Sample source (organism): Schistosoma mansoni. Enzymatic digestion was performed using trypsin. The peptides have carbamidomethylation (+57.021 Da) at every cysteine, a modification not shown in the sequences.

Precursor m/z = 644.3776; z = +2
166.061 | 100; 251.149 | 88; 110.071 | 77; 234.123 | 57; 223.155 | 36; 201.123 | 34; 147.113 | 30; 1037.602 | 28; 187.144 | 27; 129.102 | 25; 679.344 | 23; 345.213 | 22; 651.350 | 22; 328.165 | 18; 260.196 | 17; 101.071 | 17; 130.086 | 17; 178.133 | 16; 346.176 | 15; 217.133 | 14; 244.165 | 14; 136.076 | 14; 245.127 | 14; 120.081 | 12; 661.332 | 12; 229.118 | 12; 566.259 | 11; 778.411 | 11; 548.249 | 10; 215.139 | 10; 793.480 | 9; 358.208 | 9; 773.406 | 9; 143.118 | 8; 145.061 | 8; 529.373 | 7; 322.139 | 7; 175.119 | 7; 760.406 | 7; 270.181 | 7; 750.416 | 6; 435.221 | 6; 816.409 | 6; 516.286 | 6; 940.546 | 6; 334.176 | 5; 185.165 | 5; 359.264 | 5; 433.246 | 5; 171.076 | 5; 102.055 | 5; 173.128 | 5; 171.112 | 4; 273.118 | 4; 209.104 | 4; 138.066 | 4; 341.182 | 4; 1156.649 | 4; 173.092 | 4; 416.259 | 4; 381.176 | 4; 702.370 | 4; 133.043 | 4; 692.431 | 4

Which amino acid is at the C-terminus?
Lysine, symbol K.

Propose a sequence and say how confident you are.
IHPFTYGLVIK
Confidence in the match: 0.99

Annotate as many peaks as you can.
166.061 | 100 unassigned; 251.149 | 88 b_2; 110.071 | 77 imm. H; 234.123 | 57 unassigned; 223.155 | 36 a_2; 201.123 | 34 unassigned; 147.113 | 30 y_1; 1037.602 | 28 y_9; 187.144 | 27 unassigned; 129.102 | 25 y_1-H2O; 679.344 | 23 PFTYGL internal; 345.213 | 22 unassigned; 651.350 | 22 unassigned; 328.165 | 18 PFT-H2O internal; 260.196 | 17 y_2; 101.071 | 17 unassigned; 130.086 | 17 y_1-NH3; 178.133 | 16 unassigned; 346.176 | 15 PFT internal; 217.133 | 14 unassigned; 244.165 | 14 unassigned; 136.076 | 14 imm. Y; 245.127 | 14 unassigned; 120.081 | 12 imm. F; 661.332 | 12 unassigned; 229.118 | 12 unassigned; 566.259 | 11 PFTYG internal; 778.411 | 11 unassigned; 548.249 | 10 unassigned; 215.139 | 10 unassigned; 793.480 | 9 y_7; 358.208 | 9 unassigned; 773.406 | 9 unassigned; 143.118 | 8 unassigned; 145.061 | 8 unassigned; 529.373 | 7 y_5; 322.139 | 7 TYG internal; 175.119 | 7 unassigned; 760.406 | 7 unassigned; 270.181 | 7 GLV internal; 750.416 | 6 unassigned; 435.221 | 6 TYGL internal; 816.409 | 6 b_7; 516.286 | 6 unassigned; 940.546 | 6 y_8; 334.176 | 5 YGL internal; 185.165 | 5 unassigned; 359.264 | 5 y_3; 433.246 | 5 YGLV internal; 171.076 | 5 unassigned; 102.055 | 5 unassigned; 173.128 | 5 unassigned; 171.112 | 4 unassigned; 273.118 | 4 unassigned; 209.104 | 4 unassigned; 138.066 | 4 unassigned; 341.182 | 4 unassigned; 1156.649 | 4 y_10-H2O; 173.092 | 4 unassigned; 416.259 | 4 unassigned; 381.176 | 4 unassigned; 702.370 | 4 unassigned; 133.043 | 4 unassigned; 692.431 | 4 y_6